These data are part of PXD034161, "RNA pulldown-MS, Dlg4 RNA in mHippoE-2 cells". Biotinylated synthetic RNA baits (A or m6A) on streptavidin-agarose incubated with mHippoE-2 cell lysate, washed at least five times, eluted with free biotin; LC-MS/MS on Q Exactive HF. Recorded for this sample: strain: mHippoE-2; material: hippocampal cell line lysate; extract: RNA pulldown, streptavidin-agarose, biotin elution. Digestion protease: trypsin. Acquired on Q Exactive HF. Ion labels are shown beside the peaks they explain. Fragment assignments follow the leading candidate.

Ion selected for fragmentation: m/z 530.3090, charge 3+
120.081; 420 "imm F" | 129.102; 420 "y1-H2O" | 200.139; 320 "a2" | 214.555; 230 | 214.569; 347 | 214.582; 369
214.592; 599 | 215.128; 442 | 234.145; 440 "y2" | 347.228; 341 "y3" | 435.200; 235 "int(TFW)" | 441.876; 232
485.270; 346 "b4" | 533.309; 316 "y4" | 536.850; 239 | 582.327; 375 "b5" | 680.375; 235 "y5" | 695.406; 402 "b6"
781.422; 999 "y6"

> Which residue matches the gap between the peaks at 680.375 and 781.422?
Peak-to-peak difference 101.047; matches threonine (T), residue mass 101.048.

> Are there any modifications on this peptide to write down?
No reportable modification.

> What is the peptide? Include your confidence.
NLKEPLLTFWLSK
Assignment confidence: 0.99
Other contenders: none

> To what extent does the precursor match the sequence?
Compared with the calculated m/z (530.3081), the error amounts to +1.7 ppm.

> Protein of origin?
Rac GTPase-activating protein 1 (Racgap1, Q9WVM1), residues 429 to 441.